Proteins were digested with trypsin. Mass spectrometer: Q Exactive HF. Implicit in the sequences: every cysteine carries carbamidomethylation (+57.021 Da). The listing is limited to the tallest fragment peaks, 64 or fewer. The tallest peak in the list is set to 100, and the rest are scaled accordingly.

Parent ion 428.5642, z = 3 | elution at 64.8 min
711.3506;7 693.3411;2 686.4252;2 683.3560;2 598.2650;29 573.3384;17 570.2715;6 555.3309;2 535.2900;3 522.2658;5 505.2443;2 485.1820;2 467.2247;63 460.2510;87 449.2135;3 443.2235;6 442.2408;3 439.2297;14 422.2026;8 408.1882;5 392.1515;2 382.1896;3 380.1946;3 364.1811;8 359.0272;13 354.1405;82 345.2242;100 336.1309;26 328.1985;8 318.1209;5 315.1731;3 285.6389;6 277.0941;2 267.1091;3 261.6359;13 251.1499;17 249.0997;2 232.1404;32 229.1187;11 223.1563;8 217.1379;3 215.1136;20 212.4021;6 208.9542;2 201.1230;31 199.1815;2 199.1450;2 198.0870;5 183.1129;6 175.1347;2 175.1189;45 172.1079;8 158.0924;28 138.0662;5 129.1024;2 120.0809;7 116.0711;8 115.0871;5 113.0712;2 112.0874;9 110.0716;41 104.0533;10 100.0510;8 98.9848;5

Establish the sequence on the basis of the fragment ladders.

The precursor ion at m/z 428.5642 carries charge 3+, so its neutral mass is 1282.671 Da.

y ions in order from the C-terminus, measured from water plus a proton (19.018):
y1 175.1189: +156.1011 = R
y2 232.1404: +57.0215 = G
y3 345.2242: +113.0838 = L/I
y4 460.2510: +115.0268 = D
y5 573.3384: +113.0874 = L/I
y6 686.4252: +113.0868 = L/I
Difference between MH+ and the last y ion: 597.25 = residues not identified by this step

b series | from N-terminus | start H+ (1.007):
b? 354.1405: +353.1332 = residues not identified by this step
b? 467.2247: +113.0842 = L/I
b? 598.2650: +131.0403 = M
b? 711.3506: +113.0856 = L/I

So far the sequence reads {353.1332}LMLLDLGR, with masses in place of the unread parts. L is written for L/I.

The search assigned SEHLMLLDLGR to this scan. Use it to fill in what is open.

SEH weighs 353.134, for the gap of 353.1332.
Its calculated mass is 1282.670 Da, and the precursor gives 1282.671.

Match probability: 99%
Annotation: y3 = 345.2242 | y4 = 460.2510 | b3 = 354.1405 | b4 = 467.2247 | y1 = 175.1189 | imm. H = 110.0716 | y2 = 232.1404 | int. LD-CO = 201.1230 | b5 = 598.2650 | y1-NH3 = 158.0924 | b3-H2O = 336.1309 | y2-NH3 = 215.1136 | int. HL = 251.1499 | y5 = 573.3384 | a4 = 439.2297 | int. LD = 229.1187 | imm. M = 104.0533 | imm. R-NH3 = 112.0874 | y3-NH3 = 328.1985 | int. HL-CO = 223.1563 | b6 = 711.3506 | y4-NH3 = 443.2235 | a5 = 570.2715 | y4-H2O = 442.2408 | b4-H2O = 449.2135 | int. EHL = 380.1946 | int. HLM = 382.1896 | int. EH = 267.1091 | a6 = 683.3560 | int. EH-H2O = 249.0997 | b6-H2O = 693.3411 | y6 = 686.4252